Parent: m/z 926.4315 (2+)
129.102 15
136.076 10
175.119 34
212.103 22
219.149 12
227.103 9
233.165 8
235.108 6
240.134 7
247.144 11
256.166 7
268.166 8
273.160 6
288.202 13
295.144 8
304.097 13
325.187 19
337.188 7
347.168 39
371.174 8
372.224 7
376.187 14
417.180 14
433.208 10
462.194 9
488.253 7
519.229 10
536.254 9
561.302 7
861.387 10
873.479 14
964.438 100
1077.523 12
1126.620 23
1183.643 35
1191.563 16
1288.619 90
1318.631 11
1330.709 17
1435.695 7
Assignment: LGMDFPNLPYLEDGDR, 0.99
Mods: none
Precursor mass error: -1.3 ppm
Matched intensity: 57%
Cleavages seen: 8 of 15
Protein: glutathione transferase (A0A8C4HZ74)
Position in protein: 42-57
Neutral mass: 1850.848 Da
Stretches of unproven order: L1-D4, P9-E12, G14-D15
Identified fragments: 175.119 is y_1 | 347.168 is y_3 | 462.194 is y_4 | 964.438 is y_8 | 1077.523 is y_9 | 1191.563 is y_10 | 1288.619 is y_11 | 1435.695 is y_12 | 417.180 is b_4 | 212.103 is internal PN | 304.097 is internal GMD | 325.187 is internal PNL | 488.253 is internal NLPY | 136.076 is Imm-Y
Looks chimeric with: FVEFFGPGVAQLSIADR, charge 2, m/z 926.99; its peaks: 247.144 is b_2 | 376.187 is b_3 | 561.302 is y_5 | 873.479 is y_8 | 1126.620 is y_11 | 1183.643 is y_12 | 1330.709 is y_13

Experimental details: Material from Dicentrarchus labrax was analysed. Sample conditions: material: liver; time: 85 days of feeding. Digestion: trypsin. Data were collected on Q Exactive.